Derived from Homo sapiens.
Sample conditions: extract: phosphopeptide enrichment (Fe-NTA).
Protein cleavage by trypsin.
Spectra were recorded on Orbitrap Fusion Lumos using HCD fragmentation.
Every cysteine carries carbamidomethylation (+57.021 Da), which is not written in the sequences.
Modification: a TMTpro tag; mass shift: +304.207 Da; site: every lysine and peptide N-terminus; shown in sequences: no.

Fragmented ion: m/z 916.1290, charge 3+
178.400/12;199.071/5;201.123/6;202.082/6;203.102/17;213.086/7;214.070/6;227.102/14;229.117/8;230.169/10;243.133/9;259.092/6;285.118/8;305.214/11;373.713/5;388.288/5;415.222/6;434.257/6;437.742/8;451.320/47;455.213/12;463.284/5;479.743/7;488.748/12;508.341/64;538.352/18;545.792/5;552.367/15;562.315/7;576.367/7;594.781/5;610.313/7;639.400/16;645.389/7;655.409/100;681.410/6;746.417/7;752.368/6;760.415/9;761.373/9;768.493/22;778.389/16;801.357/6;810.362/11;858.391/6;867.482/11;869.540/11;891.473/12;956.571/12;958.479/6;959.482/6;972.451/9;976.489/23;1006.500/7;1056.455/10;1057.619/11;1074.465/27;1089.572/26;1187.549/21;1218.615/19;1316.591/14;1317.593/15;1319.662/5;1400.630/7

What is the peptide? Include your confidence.
- GTLS[Phospho]DSEIETNSATSTIFGK (98%)

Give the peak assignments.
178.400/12 [?];199.071/5 [?];201.123/6 [?];202.082/6 [int. NS];203.102/17 [?];213.086/7 [?];214.070/6 [?];227.102/14 [?];229.117/8 [?];230.169/10 [?];243.133/9 [int. EI];259.092/6 [?];285.118/8 [?];305.214/11 [tag ion];373.713/5 [?];388.288/5 [?];415.222/6 [?];434.257/6 [?];437.742/8 [?];451.320/47 [y1];455.213/12 [?];463.284/5 [b2];479.743/7 [?];488.748/12 [?];508.341/64 [y2];538.352/18 [?];545.792/5 [?];552.367/15 [?];562.315/7 [?];576.367/7 [b3];594.781/5 [?];610.313/7 [?];639.400/16 [?];645.389/7 [b4-H3PO4];655.409/100 [y3];681.410/6 [?];746.417/7 [?];752.368/6 [?];760.415/9 [b5-H3PO4];761.373/9 [?];768.493/22 [y4];778.389/16 [?];801.357/6 [?];810.362/11 [?];858.391/6 [b5];867.482/11 [?];869.540/11 [y5];891.473/12 [?];956.571/12 [y6];958.479/6 [?];959.482/6 [?];972.451/9 [?];976.489/23 [b7-H3PO4];1006.500/7 [?];1056.455/10 [b7-H2O];1057.619/11 [y7];1074.465/27 [b7];1089.572/26 [b8-H3PO4];1187.549/21 [b8];1218.615/19 [b9-H3PO4];1316.591/14 [b9];1317.593/15 [b9 iso1];1319.662/5 [b10-H3PO4];1400.630/7 [?]